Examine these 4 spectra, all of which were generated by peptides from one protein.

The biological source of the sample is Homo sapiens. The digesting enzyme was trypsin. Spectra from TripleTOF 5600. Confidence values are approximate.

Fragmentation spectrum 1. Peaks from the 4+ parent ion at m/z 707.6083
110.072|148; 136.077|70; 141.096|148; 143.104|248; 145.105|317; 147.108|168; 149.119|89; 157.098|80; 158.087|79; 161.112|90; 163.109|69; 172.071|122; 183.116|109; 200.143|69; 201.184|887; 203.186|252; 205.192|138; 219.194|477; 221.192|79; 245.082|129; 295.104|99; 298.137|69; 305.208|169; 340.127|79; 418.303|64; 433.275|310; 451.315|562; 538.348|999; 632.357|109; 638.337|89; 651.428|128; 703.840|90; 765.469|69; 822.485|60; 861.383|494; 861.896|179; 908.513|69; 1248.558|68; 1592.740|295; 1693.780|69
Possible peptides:
  [+304.2054]-QAQQDRDEMADEVANGNLSK[+304.2054], probability 99%
Peak identities: y1 at 451.315 | y2 at 538.348 | y3 at 651.428 | y4 at 765.469 | y5 at 822.485 | b1 at 433.275 | b3 at 632.357 | b9 2+ at 703.840 | b11 at 1592.740 | b12 2+ at 861.383 | intact tag at 305.208

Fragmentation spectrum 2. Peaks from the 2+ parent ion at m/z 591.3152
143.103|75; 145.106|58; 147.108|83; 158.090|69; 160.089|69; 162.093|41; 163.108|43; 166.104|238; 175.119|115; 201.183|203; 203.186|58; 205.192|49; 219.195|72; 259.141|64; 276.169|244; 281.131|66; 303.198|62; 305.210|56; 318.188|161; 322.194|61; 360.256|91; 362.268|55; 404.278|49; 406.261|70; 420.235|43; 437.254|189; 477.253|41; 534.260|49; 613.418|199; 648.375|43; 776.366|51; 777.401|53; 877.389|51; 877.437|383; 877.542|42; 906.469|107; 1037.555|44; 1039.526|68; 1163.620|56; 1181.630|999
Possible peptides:
  [+304.2054]-TLEEETR, probability 90%
Peak identities: y1 at 175.119 | y2 at 276.169 | y4 at 534.260 | y6 at 776.366 | b1 at 406.261 | b3 at 648.375 | b5 at 906.469 | y1-NH3 at 158.090 | y2-NH3 at 259.141 | parent at 1181.630

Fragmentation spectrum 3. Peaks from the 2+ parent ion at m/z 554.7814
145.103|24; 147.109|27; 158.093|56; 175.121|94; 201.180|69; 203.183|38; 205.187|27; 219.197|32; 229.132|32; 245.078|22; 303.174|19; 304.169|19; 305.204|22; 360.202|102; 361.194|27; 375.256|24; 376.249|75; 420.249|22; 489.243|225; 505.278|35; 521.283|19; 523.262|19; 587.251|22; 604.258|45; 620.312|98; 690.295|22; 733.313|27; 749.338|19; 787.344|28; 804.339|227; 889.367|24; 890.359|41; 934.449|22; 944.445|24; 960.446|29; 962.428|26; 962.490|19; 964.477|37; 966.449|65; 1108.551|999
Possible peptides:
  [+304.2054]-AEDEGGAR, probability 99%
Peak identities: y1 at 175.121 | y3 at 303.174 | y4 at 360.202 | y5 at 489.243 | y6 at 604.258 | y7 at 733.313 | b1 at 376.249 | b3 at 620.312 | b7 at 934.449 | y1-NH3 at 158.093 | y2-NH3 at 229.132 | y6-NH3 at 587.251 | parent at 1108.551

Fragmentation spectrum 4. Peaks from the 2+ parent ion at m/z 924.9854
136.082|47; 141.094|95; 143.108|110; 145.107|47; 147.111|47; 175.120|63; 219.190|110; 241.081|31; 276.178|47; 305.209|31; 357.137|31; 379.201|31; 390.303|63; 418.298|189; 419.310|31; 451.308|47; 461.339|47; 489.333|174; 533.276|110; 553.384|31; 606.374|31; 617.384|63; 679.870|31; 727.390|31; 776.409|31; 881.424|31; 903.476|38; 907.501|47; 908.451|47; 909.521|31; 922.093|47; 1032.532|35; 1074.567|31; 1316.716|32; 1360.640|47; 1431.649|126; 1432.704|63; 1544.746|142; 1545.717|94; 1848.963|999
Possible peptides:
  [+304.2054]-LAQAEEQLEQETR, probability 99%
Peak identities: y1 at 175.120 | y4 at 533.276 | y11 at 1360.640 | y12 at 1431.649 | b1 at 418.298 | b2 at 489.333 | b3 at 617.384 | b7 at 1074.567 | b9 at 1316.716 | y6-H2O 2+ at 379.201 | a1 at 390.303 | a2 at 461.339 | parent at 1848.963

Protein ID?
Myosin-14 (MYH14, Q7Z406).